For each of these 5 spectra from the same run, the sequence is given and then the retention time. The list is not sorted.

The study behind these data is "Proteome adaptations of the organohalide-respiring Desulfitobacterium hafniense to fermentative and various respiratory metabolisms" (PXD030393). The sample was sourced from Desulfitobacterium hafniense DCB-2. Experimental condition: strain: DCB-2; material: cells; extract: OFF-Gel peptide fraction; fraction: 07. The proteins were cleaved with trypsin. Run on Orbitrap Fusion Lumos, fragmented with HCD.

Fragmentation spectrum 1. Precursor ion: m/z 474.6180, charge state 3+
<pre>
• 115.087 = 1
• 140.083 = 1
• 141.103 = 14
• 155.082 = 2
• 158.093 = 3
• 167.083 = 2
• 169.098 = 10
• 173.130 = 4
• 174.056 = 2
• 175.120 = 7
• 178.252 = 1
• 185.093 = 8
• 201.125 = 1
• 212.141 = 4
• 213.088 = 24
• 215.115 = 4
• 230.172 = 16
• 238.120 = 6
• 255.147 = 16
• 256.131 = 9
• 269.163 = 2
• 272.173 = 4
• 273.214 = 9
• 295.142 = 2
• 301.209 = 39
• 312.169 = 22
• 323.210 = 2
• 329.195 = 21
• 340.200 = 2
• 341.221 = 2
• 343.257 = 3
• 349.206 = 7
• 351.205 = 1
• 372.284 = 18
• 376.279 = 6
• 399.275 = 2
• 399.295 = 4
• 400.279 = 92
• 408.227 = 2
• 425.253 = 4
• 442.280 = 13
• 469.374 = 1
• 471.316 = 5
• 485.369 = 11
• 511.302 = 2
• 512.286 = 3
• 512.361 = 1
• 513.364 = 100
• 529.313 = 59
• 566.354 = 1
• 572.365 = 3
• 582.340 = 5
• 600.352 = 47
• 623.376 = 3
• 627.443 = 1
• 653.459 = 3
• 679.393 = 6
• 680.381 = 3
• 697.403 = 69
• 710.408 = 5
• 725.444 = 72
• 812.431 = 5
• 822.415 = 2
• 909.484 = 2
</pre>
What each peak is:
  141.10 PA-CO internal
  155.08 GP internal
  158.09 y1-NH3
  169.10 PA internal
  173.13 SL-CO internal
  175.12 y1
  185.09 PD-CO internal
  201.13 SL internal
  213.09 PD internal
  230.17 tag ion
  238.12 PAS-H2O internal
  255.15 y2-NH3
  256.13 PAS internal
  272.17 y2
  273.21 a1
  301.21 b1
  312.17 y3-NH3
  329.20 y3
  340.20 y7-H2O++
  349.21 y7++
  372.28 a2
  400.28 b2
  425.25 y4-NH3
  442.28 y4
  485.37 a3
  511.30 y5-H2O
  512.29 y5-NH3
  513.36 b3
  529.31 y5
  582.34 y6-H2O
  600.35 y6
  679.39 y7-H2O
  680.38 y7-NH3
  697.40 y7
  725.44 b5
  812.43 y8
  909.48 y9
Sequence: [+229.1629]-AVLPDPASLGPR
Est. probability: 0.99
Recorded at 89.9 min

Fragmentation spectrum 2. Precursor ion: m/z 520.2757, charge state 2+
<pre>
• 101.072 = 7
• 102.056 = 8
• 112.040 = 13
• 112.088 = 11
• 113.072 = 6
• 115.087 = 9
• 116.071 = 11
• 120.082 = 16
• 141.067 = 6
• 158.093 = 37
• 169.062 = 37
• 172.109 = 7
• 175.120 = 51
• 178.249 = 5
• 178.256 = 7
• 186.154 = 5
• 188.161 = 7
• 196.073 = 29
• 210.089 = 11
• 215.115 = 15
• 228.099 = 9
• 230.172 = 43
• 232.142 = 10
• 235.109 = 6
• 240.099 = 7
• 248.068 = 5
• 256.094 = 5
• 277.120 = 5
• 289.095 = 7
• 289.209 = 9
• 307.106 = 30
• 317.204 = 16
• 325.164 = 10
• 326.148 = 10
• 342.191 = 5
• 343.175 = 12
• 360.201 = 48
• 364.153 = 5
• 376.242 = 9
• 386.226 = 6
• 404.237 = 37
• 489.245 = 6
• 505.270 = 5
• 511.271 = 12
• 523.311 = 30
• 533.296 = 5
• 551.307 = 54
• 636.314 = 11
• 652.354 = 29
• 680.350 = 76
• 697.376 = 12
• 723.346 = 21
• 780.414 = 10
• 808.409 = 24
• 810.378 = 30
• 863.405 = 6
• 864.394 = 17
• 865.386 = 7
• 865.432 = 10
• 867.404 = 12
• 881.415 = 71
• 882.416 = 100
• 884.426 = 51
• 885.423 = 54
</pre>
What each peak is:
  101.07 Q immonium
  102.06 E immonium
  112.09 R-NH3 immonium
  120.08 F immonium
  158.09 y1-NH3
  175.12 y1
  215.12 y2-NH3
  230.17 tag ion
  232.14 y2
  235.11 SF internal
  277.12 FE internal
  289.21 a1
  317.20 b1
  342.19 y3-H2O
  343.18 y3-NH3
  360.20 y3
  364.15 SFE internal
  376.24 a2
  386.23 b2-H2O
  404.24 b2
  489.25 y4
  511.27 p-H2O++
  523.31 a3
  533.30 b3-H2O
  551.31 b3
  636.31 y5
  652.35 a4
  680.35 b4
  723.35 y6
  780.41 a5
  808.41 b5
  865.43 b6
Sequence: [+229.1629]-SSFEQGR
Est. probability: 0.99
Recorded at 48.2 min

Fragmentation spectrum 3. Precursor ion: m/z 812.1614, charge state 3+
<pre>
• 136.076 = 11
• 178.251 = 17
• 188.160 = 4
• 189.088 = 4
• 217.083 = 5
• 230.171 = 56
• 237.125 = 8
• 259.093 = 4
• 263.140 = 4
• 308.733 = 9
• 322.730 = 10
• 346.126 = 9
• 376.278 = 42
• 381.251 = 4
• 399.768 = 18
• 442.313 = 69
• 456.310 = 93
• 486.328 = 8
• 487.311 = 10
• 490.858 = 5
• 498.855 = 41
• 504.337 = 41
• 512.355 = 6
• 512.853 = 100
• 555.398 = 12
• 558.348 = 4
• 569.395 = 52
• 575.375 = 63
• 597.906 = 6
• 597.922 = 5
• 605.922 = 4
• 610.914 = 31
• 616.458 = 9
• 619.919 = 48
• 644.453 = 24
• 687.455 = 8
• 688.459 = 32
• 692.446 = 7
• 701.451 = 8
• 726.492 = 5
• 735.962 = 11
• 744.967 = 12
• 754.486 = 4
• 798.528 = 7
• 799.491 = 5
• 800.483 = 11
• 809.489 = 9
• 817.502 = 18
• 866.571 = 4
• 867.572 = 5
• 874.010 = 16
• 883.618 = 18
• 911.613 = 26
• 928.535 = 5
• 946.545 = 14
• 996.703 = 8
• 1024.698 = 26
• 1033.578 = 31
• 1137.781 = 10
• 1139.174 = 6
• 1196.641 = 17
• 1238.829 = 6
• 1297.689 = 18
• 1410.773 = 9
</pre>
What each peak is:
  136.08 Y immonium
  189.09 SE-CO internal
  217.08 SE internal
  230.17 tag ion
  259.09 EE internal
  322.73 b2++
  346.13 SEE internal
  376.28 y1
  381.25 PGLI internal
  399.77 b4++
  456.31 b5++
  486.33 y2-H2O
  487.31 y2-NH3
  504.34 y2
  512.85 b6++
  558.35 y3-NH3
  569.40 b7++
  575.38 y3
  610.91 b8-H2O++
  616.46 a2
  619.92 b8++
  644.45 b2
  688.46 y4
  692.45 b9-H2O++
  701.45 b9++
  735.96 b10-H2O++
  744.97 b10++
  798.53 b4
  799.49 y5-H2O
  800.48 y5-NH3
  809.49 b11++
  817.50 y5
  874.01 b12++
  883.62 a5
  911.61 b5
  928.54 y6-H2O
  946.55 y6
  996.70 a6
  1024.70 b6
  1033.58 y7
  1137.78 b7
  1196.64 y8
  1238.83 b8
  1297.69 y9
  1410.77 y10
Sequence: [+229.1629]-GK[+229.1629]PGLIITYSEELAQK[+229.1629]
Est. probability: 0.99
Recorded at 101.2 min

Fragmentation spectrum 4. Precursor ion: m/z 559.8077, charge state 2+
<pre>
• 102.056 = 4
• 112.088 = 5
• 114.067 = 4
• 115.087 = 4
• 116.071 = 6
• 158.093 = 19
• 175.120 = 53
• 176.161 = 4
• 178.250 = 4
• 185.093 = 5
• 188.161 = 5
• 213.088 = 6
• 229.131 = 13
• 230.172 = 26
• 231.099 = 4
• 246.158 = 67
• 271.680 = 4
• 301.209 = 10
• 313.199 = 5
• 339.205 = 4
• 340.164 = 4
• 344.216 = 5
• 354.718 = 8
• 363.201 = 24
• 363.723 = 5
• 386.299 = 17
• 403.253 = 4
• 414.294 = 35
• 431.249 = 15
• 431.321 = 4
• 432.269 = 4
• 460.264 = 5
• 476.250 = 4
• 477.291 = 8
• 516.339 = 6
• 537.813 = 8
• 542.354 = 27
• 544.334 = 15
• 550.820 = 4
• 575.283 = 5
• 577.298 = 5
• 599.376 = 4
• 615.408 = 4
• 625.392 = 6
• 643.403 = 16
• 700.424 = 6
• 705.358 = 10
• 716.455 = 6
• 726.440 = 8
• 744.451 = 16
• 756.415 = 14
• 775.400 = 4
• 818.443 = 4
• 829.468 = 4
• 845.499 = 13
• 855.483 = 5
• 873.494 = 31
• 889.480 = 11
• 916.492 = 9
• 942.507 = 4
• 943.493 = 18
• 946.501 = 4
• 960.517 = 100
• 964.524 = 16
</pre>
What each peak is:
  112.09 R-NH3 immonium
  158.09 y1-NH3
  175.12 y1
  230.17 tag ion
  344.22 b1
  363.20 y3
  403.25 a2
  431.25 b2
  516.34 a3
  544.33 b3
  575.28 y5
  756.42 b5
  775.40 y7
Sequence: [+229.1629]-NSLPDSTR
Est. probability: 0.98
Recorded at 51.0 min

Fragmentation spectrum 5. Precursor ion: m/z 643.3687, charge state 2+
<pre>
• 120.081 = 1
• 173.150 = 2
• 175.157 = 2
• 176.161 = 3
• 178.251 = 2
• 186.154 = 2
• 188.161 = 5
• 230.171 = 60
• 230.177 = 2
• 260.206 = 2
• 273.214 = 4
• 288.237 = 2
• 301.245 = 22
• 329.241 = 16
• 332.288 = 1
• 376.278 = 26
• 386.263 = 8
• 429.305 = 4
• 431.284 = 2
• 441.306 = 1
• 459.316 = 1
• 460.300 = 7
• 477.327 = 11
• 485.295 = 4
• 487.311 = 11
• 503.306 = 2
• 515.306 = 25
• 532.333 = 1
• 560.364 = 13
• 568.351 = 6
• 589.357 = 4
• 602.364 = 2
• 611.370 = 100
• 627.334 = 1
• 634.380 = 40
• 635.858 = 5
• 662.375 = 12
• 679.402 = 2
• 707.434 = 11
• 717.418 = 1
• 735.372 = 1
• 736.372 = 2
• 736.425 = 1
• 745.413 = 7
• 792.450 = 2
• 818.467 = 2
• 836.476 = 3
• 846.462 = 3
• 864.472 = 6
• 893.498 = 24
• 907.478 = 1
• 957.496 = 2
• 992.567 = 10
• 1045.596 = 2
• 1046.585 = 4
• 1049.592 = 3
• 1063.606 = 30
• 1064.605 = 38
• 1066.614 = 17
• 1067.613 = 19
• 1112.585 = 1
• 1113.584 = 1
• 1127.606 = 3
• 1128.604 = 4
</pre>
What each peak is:
  120.08 F immonium
  230.17 tag ion
  301.25 a1
  329.24 b1
  376.28 y1
  386.26 b2
  459.32 y2-H2O
  460.30 y2-NH3
  477.33 y2
  487.31 a3
  515.31 b3
  560.36 y3-CH4SO
  611.37 p-CH4SO++
  634.38 a4
  662.38 b4
  707.43 y4-CH4SO
  745.41 b5-CH4SO
  836.48 y5-CH4SO
  846.46 b6-CH4SO
  893.50 y6-CH4SO
  957.50 y6
Sequence: [+229.1629]-VGEFM[+15.9949]TK[+229.1629]
Est. probability: 0.99
Recorded at 71.5 min